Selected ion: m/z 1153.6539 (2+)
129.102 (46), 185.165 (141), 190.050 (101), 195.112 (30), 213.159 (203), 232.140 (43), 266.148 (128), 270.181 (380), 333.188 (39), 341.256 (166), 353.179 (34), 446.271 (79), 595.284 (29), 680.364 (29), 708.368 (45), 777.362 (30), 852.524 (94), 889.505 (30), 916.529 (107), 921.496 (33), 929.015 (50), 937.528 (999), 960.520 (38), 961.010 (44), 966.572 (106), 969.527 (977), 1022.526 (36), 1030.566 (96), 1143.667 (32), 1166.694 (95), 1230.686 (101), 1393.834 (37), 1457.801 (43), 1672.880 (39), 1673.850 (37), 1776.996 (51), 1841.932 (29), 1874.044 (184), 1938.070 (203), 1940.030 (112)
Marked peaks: 185.165 -> a2; 195.112 -> internal-PP; 213.159 -> b2; 232.140 -> y2; 266.148 -> internal-PPA; 270.181 -> b3; 333.188 -> y3; 353.179 -> internal-PPAS; 446.271 -> y4; 595.284 -> internal-PPASQN; 852.524 -> y8-CH4SO; 916.529 -> y8; 937.528 -> y18-CH4SO 2+; 960.520 -> y18-H2O 2+; 961.010 -> y18-NH3 2+; 966.572 -> y9-CH4SO; 969.527 -> y18 2+; 1030.566 -> y9; 1143.667 -> y10; 1166.694 -> y11-CH4SO; 1230.686 -> y11; 1457.801 -> y13; 1672.880 -> y15; 1776.996 -> y17-CH4SO; 1874.044 -> y18-CH4SO; 1938.070 -> y18
Suggested sequence: IVGVPPASQNLSINPM[Oxidation]LLLTGR
Assignment confidence: secure, 99%
Modifications: oxidation on M16; Elemental formula: C102H176N28O30S; Precursor mass error: +4.5 ppm; Explained intensity: 85%; Bond coverage: 12 of 21; From protein: All-trans-retinol dehydrogenase [NAD(+)] ADH1B (ADH1B, P00325); Species: Homo sapiens; Measured neutral mass: 2305.293 Da; Order not fixed by the main ion series: I1-V2, P5-A7, S8-Q9, N10-L11, P15-L18, G21-R22

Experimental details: Species: Homo sapiens. Method used for fragmentation: HCD.